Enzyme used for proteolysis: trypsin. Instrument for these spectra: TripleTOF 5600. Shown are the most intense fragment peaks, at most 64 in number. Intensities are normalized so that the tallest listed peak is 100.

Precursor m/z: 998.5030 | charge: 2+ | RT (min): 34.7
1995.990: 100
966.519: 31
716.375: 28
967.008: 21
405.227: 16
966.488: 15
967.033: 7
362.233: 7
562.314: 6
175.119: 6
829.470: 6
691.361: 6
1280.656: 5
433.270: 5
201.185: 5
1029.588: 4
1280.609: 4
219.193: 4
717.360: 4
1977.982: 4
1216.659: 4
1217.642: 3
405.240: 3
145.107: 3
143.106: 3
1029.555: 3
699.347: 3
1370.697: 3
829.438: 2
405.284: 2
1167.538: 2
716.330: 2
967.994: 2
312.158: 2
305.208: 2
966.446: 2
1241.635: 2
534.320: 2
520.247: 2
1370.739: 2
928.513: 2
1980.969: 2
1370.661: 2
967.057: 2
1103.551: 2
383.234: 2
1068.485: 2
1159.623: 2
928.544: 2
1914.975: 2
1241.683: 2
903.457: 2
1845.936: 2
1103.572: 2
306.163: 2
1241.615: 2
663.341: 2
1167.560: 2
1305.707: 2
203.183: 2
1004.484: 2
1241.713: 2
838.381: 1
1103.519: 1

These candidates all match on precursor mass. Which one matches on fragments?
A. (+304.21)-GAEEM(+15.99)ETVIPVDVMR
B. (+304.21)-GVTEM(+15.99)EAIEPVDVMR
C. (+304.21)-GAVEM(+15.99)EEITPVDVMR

The answer is (+304.21)-GAEEM(+15.99)ETVIPVDVMR, option A.

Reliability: 0.99
Labelled peaks:
m/z 175.119: y1
m/z 306.163: y2
m/z 405.227: y3
m/z 520.247: y4
m/z 716.375: y6
m/z 829.470: y7
m/z 928.544: y8
m/z 1029.588: y9
m/z 362.233: b1
m/z 433.270: b2
m/z 562.314: b3
m/z 691.361: b4
m/z 838.381: b5
m/z 1068.485: b7
m/z 1167.560: b8
m/z 1280.656: b9
m/z 699.347: y6-NH3
m/z 1370.697: y12-CH4SO
m/z 1004.484: b7-CH4SO
m/z 1103.551: b8-CH4SO
m/z 405.284: a2
m/z 534.320: a3
m/z 312.158: internal-PVD